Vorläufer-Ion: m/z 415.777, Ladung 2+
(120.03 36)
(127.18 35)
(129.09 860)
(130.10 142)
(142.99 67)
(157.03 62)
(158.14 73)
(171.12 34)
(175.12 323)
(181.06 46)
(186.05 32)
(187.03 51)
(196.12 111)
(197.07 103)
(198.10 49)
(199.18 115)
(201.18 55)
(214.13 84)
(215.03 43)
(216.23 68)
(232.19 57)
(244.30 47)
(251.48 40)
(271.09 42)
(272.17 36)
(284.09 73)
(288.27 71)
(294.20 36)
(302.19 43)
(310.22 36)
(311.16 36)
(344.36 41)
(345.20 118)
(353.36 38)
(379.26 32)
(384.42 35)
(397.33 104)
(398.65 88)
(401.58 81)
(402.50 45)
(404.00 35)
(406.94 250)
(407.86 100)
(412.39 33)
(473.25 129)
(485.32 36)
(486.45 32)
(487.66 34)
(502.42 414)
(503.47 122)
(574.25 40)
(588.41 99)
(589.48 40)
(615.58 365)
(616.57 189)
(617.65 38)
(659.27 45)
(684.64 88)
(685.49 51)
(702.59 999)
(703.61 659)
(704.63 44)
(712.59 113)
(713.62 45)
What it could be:
* KSITLLR [99%]
Mods: none
Molecular formula: C37H71N11O10
Matched intensity: 42%
Backbone bonds with an ion: 6 of 6
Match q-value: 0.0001
Neutral mass: 829.539 Da
Residues whose order the peaks leave open: none
Interpreted peaks:
m/z 702.59: y6+
m/z 502.42: y4+
m/z 615.58: y5+
m/z 175.12: y1+
m/z 406.94: prec-H2O++
m/z 616.57: y5+ M+1
m/z 503.47: y4+ M+1
m/z 199.18: b2-NH3+
m/z 684.64: y6-H2O+
m/z 401.58: y3+
m/z 288.27: y2+
m/z 216.23: b2+
m/z 384.42: y3-NH3+
m/z 412.39: b4-H2O+

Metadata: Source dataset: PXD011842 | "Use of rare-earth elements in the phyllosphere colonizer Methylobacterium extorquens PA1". Sample: Methylorubrum extorquens PA1. Proteolytic enzyme: trypsin. Tandem mass spectra were obtained on Orbitrap Fusion by means of HCD fragmentation. Fragments were measured at unit resolution, so match them within 0.5 m/z.